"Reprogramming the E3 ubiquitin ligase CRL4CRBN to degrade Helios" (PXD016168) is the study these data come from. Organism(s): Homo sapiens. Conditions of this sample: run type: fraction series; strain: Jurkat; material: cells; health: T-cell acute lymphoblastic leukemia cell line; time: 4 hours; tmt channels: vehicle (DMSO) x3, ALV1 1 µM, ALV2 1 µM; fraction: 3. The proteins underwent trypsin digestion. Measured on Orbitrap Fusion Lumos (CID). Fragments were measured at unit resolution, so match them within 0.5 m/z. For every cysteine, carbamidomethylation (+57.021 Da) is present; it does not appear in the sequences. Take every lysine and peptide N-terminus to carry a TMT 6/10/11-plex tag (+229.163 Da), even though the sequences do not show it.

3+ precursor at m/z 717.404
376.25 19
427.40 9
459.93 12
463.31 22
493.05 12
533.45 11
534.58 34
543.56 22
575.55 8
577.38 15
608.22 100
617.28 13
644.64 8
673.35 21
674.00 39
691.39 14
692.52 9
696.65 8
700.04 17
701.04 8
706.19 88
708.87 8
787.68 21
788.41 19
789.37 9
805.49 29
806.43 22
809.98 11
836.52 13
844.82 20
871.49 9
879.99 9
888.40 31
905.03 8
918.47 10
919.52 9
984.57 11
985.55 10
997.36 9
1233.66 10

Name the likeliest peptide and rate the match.
LGQNGTAITFINNNSK - 0.99

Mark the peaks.
608.22  b10-H2O++
534.58  b9-H2O++
888.40  b15++
805.49  y5+
463.31  y2+
543.56  b9++
787.68  b13++
673.35  b11++ or y4-H2O+
844.82  b14++
376.25  y1+
788.41  y5-NH3+
577.38  y3+
691.39  y4+
617.28  b10++
459.93  y6++
493.05  b8++
533.45  y7++
984.57  b8+
918.47  y6+
871.49  b7+
789.37  y5-NH3+ M+1
575.55  y8-NH3++